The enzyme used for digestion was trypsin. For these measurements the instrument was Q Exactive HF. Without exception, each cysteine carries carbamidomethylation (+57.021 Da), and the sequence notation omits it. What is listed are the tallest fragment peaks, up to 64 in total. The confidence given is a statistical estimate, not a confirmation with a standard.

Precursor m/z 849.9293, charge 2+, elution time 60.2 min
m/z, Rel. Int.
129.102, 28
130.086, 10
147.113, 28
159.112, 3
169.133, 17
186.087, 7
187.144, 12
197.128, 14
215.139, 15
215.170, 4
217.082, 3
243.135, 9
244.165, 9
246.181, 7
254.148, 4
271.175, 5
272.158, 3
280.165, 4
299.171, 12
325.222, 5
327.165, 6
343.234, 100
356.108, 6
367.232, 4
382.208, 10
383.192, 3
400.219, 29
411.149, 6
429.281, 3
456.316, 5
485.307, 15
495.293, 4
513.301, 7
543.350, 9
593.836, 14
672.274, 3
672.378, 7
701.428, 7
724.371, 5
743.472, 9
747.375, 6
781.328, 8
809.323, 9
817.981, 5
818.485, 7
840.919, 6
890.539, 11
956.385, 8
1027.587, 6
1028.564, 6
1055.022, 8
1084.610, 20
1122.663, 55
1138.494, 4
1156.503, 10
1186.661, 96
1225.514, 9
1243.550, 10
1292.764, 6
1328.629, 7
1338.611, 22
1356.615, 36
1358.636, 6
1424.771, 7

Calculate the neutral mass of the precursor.
The neutral mass is 1697.844 Da, from (m/z − 1.00728) × 2.

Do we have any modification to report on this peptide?
Modified: yes (cyclisation to pyroglutamate on the N-terminus).

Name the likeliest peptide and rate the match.
(-17.03)-QEDMKGHFSISIPVK (confidence 0.99)

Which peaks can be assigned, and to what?
343.234 = y3; 1356.615 = b12; 129.102 = y1-H2O; 147.113 = y1; 1338.611 = b12-H2O; 1084.610 = y10; 169.133 = int(PV-CO); 197.128 = int(PV); 890.539 = y8; 1243.550 = b11; 130.086 = y1-NH3; 1156.503 = b10; 1225.514 = b11-H2O; 809.323 = b7; 743.472 = y7; 543.350 = y5; 956.385 = b8; 781.328 = a7; 246.181 = y2; 672.378 = y12^2; 1328.629 = a12; 1027.587 = y9; 356.108 = b3; 840.919 = precursor-H2O^2; 325.222 = y3-H2O; 456.316 = y4; 1138.494 = b10-H2O; 672.274 = b6

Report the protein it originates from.
Alpha-2-macroglobulin (A2M, P01023), residues 517 to 531.

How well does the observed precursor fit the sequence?
m/z (calc) = 849.9296; error = -0.4 ppm.

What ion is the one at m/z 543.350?
m/z 543.350, ion y5, the last 5 residues (SIPVK), charge 1+.